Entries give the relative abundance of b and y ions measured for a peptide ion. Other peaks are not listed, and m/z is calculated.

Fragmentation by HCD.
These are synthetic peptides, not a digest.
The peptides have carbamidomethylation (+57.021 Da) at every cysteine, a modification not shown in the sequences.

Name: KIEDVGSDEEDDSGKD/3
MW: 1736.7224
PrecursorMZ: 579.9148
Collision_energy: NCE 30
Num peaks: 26
134.045 280 y1
242.186 70 b2
262.140 170 y2
293.166 40 b5^2
318.627 20 y6^2
319.161 340 y3
321.676 70 b6^2
365.193 30 b7^2
371.229 220 b3
383.148 50 y7^2
406.193 529 y4
422.706 20 b8^2
486.256 480 b4
521.220 420 y5
585.324 569 b5
636.247 999 y6
642.346 360 b6
729.378 270 b7
765.290 629 y7
844.405 579 b8
894.332 190 y8
973.447 290 b9
1009.359 110 y9
1096.391 20 y10
1102.490 40 b10
1153.413 40 y11

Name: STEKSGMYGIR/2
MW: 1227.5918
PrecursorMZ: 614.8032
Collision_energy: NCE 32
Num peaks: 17
175.119 120 y1
189.087 110 b2
288.203 10 y2
318.130 30 b3
345.224 70 y3
446.225 30 b4
456.242 220 y8^2
508.288 100 y4
520.763 70 y9^2
533.257 60 b5
571.287 80 y10^2
639.328 60 y5
696.350 380 y6
783.382 999 y7
911.477 280 y8
941.403 10 b9
1040.519 160 y9

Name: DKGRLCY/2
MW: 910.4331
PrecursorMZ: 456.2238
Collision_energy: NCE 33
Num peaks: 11
182.081 130 y1
244.129 30 b2
342.112 90 y2
365.687 80 b6^2
398.710 170 y6^2
457.252 60 b4
570.336 30 b5
611.297 40 y4
668.318 999 y5
730.366 30 b6
796.413 20 y6

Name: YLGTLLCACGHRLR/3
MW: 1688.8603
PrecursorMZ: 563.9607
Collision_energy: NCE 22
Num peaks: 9
277.155 140 b2
334.176 10 b3
435.224 20 b4
515.245 20 y8^2
571.787 80 y9^2
628.329 70 y10^2
678.853 50 y11^2
707.364 999 y12^2
763.906 80 y13^2

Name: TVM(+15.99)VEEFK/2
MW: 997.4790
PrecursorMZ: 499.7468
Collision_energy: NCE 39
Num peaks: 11
147.113 430 y1
201.123 519 b2
294.181 999 y2
348.159 130 b3
399.689 10 y6^2
423.224 240 y3
447.227 10 b4
552.266 350 y4
651.335 280 y5
798.370 230 y6
897.439 10 y7

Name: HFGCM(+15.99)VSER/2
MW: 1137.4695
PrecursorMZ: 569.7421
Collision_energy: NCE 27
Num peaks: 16
175.119 110 y1
285.135 959 b2
304.162 20 y2
342.156 40 b3
391.194 60 y3
399.168 20 y6^2
490.262 20 y4
501.213 260 y8^2
502.187 10 b4
637.297 40 y5
748.291 40 b6
797.328 70 y6
835.323 10 b7
854.349 999 y7
964.365 60 b8
1001.418 629 y8

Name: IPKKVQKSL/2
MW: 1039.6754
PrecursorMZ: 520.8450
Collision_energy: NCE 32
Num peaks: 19
132.102 20 y1
211.144 60 b2
219.134 90 y2
339.239 20 b3
347.229 60 y3
351.729 20 y6^2
411.782 80 b7^2
415.777 100 y7^2
455.298 150 b8^2
464.303 999 y8^2
475.287 30 y4
566.402 20 b5
574.356 60 y5
694.461 30 b6
702.451 170 y6
822.556 30 b7
830.546 170 y7
909.588 20 b8
927.599 220 y8

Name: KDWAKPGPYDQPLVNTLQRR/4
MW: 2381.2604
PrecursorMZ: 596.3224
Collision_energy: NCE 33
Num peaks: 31
175.119 170 y1
244.129 85 b2
315.174 21 b5^2
363.700 21 b6^2
366.224 32 y9^3
394.230 21 y6^2
430.208 32 b3
443.764 43 y7^2
500.307 53 y8^2
501.246 64 b4
522.269 21 b9^2
533.958 117 y13^3
548.833 436 y9^2
579.783 43 b10^2
585.316 234 y15^3
612.862 457 y10^2
628.015 138 y16^3
629.341 64 b5
643.812 53 b11^2
651.694 21 y17^3
670.376 213 y11^2
713.720 85 y18^3
751.907 117 y12^2
752.062 191 y19^3
783.415 21 b7
787.453 21 y6
800.434 149 y13^2
828.944 191 y14^2
877.471 999 y15^2
941.518 32 y16^2
977.037 32 y17^2

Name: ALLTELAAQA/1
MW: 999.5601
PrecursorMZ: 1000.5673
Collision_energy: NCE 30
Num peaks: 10
185.128 220 b2
218.114 130 y2
289.151 140 y3
298.213 350 b3
399.260 210 b4
473.272 140 y5
528.303 999 b5
641.387 340 b6
712.424 519 b7
783.461 170 b8